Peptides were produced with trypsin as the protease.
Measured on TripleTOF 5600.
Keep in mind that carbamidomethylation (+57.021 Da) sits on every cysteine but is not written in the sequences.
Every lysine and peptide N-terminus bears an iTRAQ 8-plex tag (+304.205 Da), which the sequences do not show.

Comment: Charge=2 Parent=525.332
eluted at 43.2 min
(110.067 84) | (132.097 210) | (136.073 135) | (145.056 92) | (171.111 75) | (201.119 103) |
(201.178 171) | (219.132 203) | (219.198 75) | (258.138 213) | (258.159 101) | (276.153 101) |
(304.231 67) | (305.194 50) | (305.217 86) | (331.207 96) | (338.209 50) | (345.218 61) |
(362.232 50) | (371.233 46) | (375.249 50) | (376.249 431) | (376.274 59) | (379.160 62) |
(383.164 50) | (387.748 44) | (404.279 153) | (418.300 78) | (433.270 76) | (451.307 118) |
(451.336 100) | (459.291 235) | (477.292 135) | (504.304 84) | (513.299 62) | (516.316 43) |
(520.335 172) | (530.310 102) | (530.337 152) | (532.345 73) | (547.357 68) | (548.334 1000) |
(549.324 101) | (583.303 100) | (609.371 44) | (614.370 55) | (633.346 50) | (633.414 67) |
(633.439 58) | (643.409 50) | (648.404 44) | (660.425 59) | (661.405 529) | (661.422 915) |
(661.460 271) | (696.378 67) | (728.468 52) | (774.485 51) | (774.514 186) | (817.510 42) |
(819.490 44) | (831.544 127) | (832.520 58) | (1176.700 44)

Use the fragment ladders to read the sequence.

The precursor at m/z 525.332, charge 2+, has a neutral mass of 1048.649 Da.

For the b series, read from the N-terminus and start from a proton (1.007):
b1 376.249: +375.242 = A with the terminal +304.21
b2 477.292: +101.043 = T
b3 548.334: +71.042 = A
b4 661.422: +113.088 = L/I
b5 774.514: +113.092 = L/I
The last b ion falls 257.13 short of MH+ minus water, which corresponds to a gap consistent with A + W, or R + T

Combined: ATALL[257.13 Da]. These steps give only the mass of each gap. Leu and Ile weigh the same, so both are written L.

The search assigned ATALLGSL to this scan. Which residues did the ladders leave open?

257.13: GSL, 257.138 by calculation
The whole peptide comes to 1048.644 Da, against 1048.649 measured.

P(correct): 99%
Peak identities:
219.132 y2
276.153 y3
376.249 b1
477.292 b2
548.334 b3
661.422 b4
774.514 b5
371.233 y4-18
459.291 b2-18
643.409 b4-18
520.335 a3
516.316 p-18^2
171.111 int LG